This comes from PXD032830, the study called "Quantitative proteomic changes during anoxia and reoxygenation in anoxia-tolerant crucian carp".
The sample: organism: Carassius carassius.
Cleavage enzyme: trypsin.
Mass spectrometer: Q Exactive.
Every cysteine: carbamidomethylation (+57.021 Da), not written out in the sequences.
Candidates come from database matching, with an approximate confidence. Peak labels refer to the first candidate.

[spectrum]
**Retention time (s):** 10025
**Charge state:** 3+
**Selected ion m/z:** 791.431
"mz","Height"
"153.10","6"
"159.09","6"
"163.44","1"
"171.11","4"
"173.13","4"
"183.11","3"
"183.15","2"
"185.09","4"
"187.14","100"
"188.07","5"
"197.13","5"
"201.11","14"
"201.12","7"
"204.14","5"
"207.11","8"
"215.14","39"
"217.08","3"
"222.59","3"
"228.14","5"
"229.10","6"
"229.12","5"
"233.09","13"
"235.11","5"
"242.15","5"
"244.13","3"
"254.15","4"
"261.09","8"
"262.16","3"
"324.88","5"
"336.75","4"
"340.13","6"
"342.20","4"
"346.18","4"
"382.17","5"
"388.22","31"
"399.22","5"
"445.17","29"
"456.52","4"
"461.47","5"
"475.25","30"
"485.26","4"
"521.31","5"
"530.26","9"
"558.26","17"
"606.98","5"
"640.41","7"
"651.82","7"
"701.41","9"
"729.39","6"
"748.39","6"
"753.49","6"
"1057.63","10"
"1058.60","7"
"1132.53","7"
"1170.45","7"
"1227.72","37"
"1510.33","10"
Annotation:
y2+ +GK	204.14
y4+ +PS	388.22
y5+ +S	475.25
y7+ +LI	701.41
y10+ +LDK	1057.63
y12+ +GI	1227.72
b2+ +TI	215.14
b3+ +M	346.18
y5-H2O++	229.12
y7-H2O++	342.20
b2-H2O+	197.13
a2+	187.14
int(IG)	171.11
int(IS-CO)	173.13
int(IS-H2O)	183.11
int(SP)	185.09
int(PM-CO)	201.11
int(IS)	201.12
int(TD)	217.08
int(PM)	229.10
int(MT)	233.09
int(DK)	244.13
int(ME)	261.09
int(PMTD)	445.17
int(PMTDL)	558.26
Candidate peptides:
  TIMEPMTDLIGILDKLISPSGK (90%)
Molecular formula: C105H182N24O33S2
Theoretical neutral mass: 2371.2743 Da
Bond coverage: 8 of 21
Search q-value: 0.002
Neutral mass: 2371.271 Da
Residues the ladder does not order: T1-I2, E4-I10, G11-I12, L13-K15, P19-S20, G21-K22